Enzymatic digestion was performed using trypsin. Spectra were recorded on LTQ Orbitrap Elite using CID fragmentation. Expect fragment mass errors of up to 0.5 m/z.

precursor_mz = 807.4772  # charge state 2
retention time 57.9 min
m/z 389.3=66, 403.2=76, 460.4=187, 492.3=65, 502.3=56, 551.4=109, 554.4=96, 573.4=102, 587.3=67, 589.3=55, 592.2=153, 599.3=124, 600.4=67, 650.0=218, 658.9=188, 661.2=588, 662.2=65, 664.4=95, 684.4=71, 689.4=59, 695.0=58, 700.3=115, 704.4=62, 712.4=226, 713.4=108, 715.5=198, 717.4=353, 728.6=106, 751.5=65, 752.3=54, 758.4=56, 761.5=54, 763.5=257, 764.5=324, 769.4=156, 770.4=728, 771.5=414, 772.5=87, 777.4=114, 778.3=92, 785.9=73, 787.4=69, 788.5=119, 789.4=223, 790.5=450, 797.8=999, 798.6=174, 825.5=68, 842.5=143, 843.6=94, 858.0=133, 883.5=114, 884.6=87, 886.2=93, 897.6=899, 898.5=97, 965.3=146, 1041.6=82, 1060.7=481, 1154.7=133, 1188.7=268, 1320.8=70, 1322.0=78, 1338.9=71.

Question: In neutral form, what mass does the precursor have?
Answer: 1612.940 Da, where the mass equals 2 times (m/z − 1.00728).

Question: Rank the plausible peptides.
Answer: ALIQQYPQVIAITR 99%

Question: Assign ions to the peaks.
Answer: 389.3 y3, 460.4 y4, 554.4 b5, 573.4 y5, 658.9 y11++, 689.4 a6, 715.5 y12++, 717.4 b6, 897.6 y8, 898.5 y8 M+1, 1041.6 b9, 1060.7 y9, 1154.7 b10, 1188.7 y10, 1320.8 b12-H2O, 1338.9 b12

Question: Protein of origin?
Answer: serine-type D-Ala-D-Ala carboxypeptidase (BAE27_09595, A0A1E7YLJ9), residues 192 to 205.

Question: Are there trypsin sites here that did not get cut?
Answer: None present.

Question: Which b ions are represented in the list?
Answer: b5, b6, b9, b10 and b12.

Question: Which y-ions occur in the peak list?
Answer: y3, y4, y5, y8, y9, y10, y11 and y12.